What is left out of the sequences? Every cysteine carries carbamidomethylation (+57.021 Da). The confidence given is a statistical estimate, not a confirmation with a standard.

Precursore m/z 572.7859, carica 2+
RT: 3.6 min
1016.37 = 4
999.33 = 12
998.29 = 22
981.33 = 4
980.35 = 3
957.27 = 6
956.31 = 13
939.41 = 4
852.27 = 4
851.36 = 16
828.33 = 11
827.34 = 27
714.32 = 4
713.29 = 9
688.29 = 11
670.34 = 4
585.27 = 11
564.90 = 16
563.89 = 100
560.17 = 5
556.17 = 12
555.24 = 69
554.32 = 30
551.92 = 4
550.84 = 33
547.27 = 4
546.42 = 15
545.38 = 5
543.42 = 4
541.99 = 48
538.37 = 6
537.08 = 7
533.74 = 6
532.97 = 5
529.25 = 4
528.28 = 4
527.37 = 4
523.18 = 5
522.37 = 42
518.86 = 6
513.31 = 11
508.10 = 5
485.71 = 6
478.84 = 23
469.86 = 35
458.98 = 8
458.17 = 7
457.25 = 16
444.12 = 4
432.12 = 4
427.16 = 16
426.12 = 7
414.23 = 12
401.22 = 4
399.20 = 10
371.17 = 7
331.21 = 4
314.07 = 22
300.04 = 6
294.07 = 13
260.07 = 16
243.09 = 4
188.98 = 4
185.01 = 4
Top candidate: TSENKQYFK, 99%
Calculated monoisotopic mass: 1143.5560 Da; Explained intensity: 51%; Backbone bonds with an ion: 8 of 8; Observed mass: 1143.557 Da
Peak labels: 294.07 = y2; 457.25 = y3; 585.27 = y4; 713.29 = y5; 827.34 = y6; 956.31 = y7; 478.84 = y7^2; 522.37 = y8^2; 188.98 = b2; 432.12 = b4; 560.17 = b5; 688.29 = b6; 851.36 = b7; 998.29 = b8; 939.41 = y7-NH3; 469.86 = y7-H2O^2; 513.31 = y8-H2O^2; 300.04 = b3-H2O; 670.34 = b6-H2O; 980.35 = b8-H2O; 981.33 = b8-NH3; 414.23 = y6^2 or b4-H2O; 563.89 = precursor-H2O^2; 714.32 = y5+i; 828.33 = y6+i; 852.27 = b7+i; 957.27 = y7+i; 999.33 = b8+i

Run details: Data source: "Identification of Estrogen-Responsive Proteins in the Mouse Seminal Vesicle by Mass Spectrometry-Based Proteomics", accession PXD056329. Sample species: Mus musculus. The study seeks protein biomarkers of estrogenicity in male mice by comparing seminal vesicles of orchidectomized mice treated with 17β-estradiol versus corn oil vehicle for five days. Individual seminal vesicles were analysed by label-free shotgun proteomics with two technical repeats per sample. The sample: strain: CD-1; material: seminal vesicle; health: orchidectomized; treatment: vehicle (corn oil); time: 5 days daily injection, 24 h after last dose. The proteins were cleaved with trypsin. Which instrument? LTQ Orbitrap Velos. MS2 resolution: low (0.5 m/z tolerance).